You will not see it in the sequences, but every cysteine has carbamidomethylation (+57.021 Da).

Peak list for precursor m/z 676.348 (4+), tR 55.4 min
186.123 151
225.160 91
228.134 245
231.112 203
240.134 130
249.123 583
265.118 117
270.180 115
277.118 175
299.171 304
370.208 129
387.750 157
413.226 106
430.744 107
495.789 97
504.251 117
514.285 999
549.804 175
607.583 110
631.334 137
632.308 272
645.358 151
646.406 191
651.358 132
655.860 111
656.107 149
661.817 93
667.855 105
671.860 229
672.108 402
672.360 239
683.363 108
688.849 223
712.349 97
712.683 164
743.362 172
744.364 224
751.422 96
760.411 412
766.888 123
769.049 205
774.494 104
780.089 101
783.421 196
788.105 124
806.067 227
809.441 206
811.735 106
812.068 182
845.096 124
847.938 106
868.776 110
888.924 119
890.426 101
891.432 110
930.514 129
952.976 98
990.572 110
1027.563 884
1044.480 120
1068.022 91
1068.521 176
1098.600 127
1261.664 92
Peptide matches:
#1 VAVQAVTEKDDAVDYAPGIKQSGNAR - 0.99
Chemical formula: C115H188N34O41; Calculated mass: 2701.3671 Da; Backbone bonds with an ion: 13 of 25; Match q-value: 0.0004; Neutral mass: 2701.363 Da; Order not fixed by the main ion series: V1-V3, A5-V6, T7-E8, D10-V13, G18-I19, S22-R26
Peak identities: y10++ (514.285); y10 (1027.563); y7 (760.411); int AVQ (299.171); y6 (632.308); y13++ (688.849); y22+++ (769.049); y23+++ isotope (812.068); y20++ isotope (1068.521); y11++ (549.804); y20+++ isotope (712.683); y12++ (631.334); y9 (930.514); int AVQA (370.208); y11 (1098.600); y17++ (888.924); y5 (504.251); b3 (270.180); y23+++ (811.735); y18++ (952.976); y20+++ (712.349); y12 (1261.664); y20++ (1068.022)

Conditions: Organisms in this study: Homo sapiens and Doryteuthis pealeii. Enzyme used for proteolysis: trypsin. Acquired on Orbitrap Exploris 480 with HCD.